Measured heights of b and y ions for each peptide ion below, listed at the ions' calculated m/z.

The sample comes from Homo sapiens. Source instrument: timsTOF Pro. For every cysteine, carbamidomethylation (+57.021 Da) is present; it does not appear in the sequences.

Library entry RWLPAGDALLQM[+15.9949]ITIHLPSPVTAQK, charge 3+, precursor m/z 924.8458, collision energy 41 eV
[275.171] 61 (y2); [343.188] 69 (b2); [346.208] 11 (y3); [434.227] 81 (b8^2+); [447.256] 62 (y4);
[456.272] 74 (b3); [539.306] 65 (y10^2+); [546.325] 60 (y5); [547.311] 68 (b10^2+); [595.848] 38 (y11^2+);
[611.341] 57 (b11^2+); [624.362] 26 (b5); [643.377] 45 (y6); [681.383] 36 (b6); [684.858] 53 (b12^2+);
[730.409] 49 (y7); [776.432] 66 (y14^2+); [791.924] 64 (b14^2+); [796.410] 44 (b7); [827.462] 100 (y8);
[867.447] 58 (b8); [916.996] 82 (b16^2+); [940.546] 26 (y9); [953.545] 12 (y17^2+); [973.538] 50 (b17^2+);
[980.531] 25 (b9); [1022.064] 24 (b18^2+); [1046.577] 52 (y19^2+); [1065.580] 67 (b19^2+); [1077.605] 51 (y10);
[1093.615] 27 (b10); [1190.689] 23 (y11); [1215.675] 27 (y23^2+); [1249.683] 12 (b23^2+); [1313.712] 25 (b24^2+);
[1404.821] 12 (y13)

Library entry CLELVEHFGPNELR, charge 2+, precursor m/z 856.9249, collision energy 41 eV
[274.122] 67 (b2); [288.203] 34 (y2); [403.165] 43 (b3); [516.249] 49 (b4); [531.289] 34 (y4);
[615.317] 7 (b5); [628.341] 25 (y5); [685.363] 100 (y6); [744.360] 43 (b6); [832.431] 62 (y7);
[881.419] 49 (b7); [969.490] 30 (y8); [1028.487] 31 (b8); [1085.508] 22 (b9); [1098.533] 54 (y9);
[1197.601] 8 (y10); [1310.685] 30 (y11); [1439.728] 41 (y12)

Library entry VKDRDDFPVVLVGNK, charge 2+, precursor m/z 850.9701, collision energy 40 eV
[261.156] 36 (y2); [318.177] 42 (y3); [417.246] 69 (y4); [499.299] 41 (b4); [530.330] 100 (y5);
[614.326] 70 (b5); [629.398] 73 (y6); [729.353] 61 (b6); [825.519] 13 (y8); [876.421] 11 (b7);
[972.588] 34 (y9); [1072.542] 21 (b9); [1171.611] 9 (b10); [1284.695] 12 (b11)

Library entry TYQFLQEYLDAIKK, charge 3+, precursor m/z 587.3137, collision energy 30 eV
[265.118] 42 (b2); [275.208] 32 (y2); [388.292] 18 (y3); [393.177] 33 (b3); [459.329] 28 (y4);
[540.245] 25 (b4); [554.306] 24 (y9^2+); [574.356] 44 (y5); [610.848] 28 (y10^2+); [653.329] 46 (b5);
[684.382] 39 (y11^2+); [687.440] 100 (y6); [748.411] 29 (y12^2+); [781.388] 28 (b6); [850.503] 25 (y7);
[910.430] 40 (b7); [979.546] 28 (y8); [1107.604] 34 (y9); [1220.688] 16 (y10)

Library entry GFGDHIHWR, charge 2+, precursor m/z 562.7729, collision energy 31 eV
[205.097] 21 (b2); [361.198] 59 (y2); [377.146] 5 (b4); [498.257] 100 (y3); [514.204] 29 (b5);
[611.341] 71 (y4); [627.289] 22 (b6); [748.400] 34 (y5); [764.347] 41 (b7); [863.427] 7 (y6);
[920.449] 5 (y7); [950.427] 10 (b8)

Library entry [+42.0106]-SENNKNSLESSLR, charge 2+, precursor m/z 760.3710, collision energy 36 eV
[259.092] 22 (b2); [373.135] 74 (b3); [375.235] 32 (y3); [462.267] 100 (y4); [487.178] 23 (b4);
[591.310] 65 (y5); [704.394] 42 (y6); [729.316] 39 (b6); [791.426] 73 (y7); [816.348] 93 (b7);
[905.469] 50 (y8); [929.432] 28 (b8); [1033.564] 48 (y9); [1147.607] 61 (y10)

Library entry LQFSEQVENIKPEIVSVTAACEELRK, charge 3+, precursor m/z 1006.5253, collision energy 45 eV
[242.150] 100 (b2); [303.214] 73 (y2); [389.218] 29 (b3); [416.298] 45 (y3); [476.250] 21 (b4);
[488.748] 47 (y8^2+); [539.271] 46 (y9^2+); [545.341] 31 (y4); [588.806] 40 (y10^2+); [605.293] 56 (b5);
[632.322] 41 (y11^2+); [681.856] 53 (y12^2+); [707.372] 25 (b12^2+); [733.352] 22 (b6); [738.398] 34 (y13^2+);
[832.420] 26 (b7); [834.414] 43 (y6); [851.446] 41 (y15^2+); [877.970] 10 (b15^2+); [905.451] 51 (y7);
[915.493] 80 (y16^2+); [921.486] 48 (b16^2+); [976.488] 19 (y8); [1029.057] 23 (y18^2+); [1075.505] 61 (b9);
[1077.536] 65 (y9); [1093.578] 28 (y19^2+); [1143.112] 65 (y20^2+); [1176.604] 37 (y10); [1188.589] 19 (b10);
[1207.141] 23 (y21^2+); [1263.636] 11 (y11); [1315.179] 20 (y23^2+); [1316.684] 10 (b11); [1388.713] 45 (y24^2+)

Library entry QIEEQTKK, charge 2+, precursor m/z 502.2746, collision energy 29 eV
[242.150] 61 (b2); [275.208] 69 (y2); [376.255] 53 (y3); [500.235] 14 (b4); [504.314] 77 (y4);
[633.357] 64 (y5); [762.399] 100 (y6); [857.436] 16 (b7); [875.483] 14 (y7)

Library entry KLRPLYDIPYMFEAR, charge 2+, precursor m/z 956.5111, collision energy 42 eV
[398.287] 82 (b3); [522.267] 33 (y4); [771.488] 100 (b6); [886.515] 57 (b7); [913.424] 39 (y7);
[1026.508] 81 (y8); [1304.598] 52 (y10)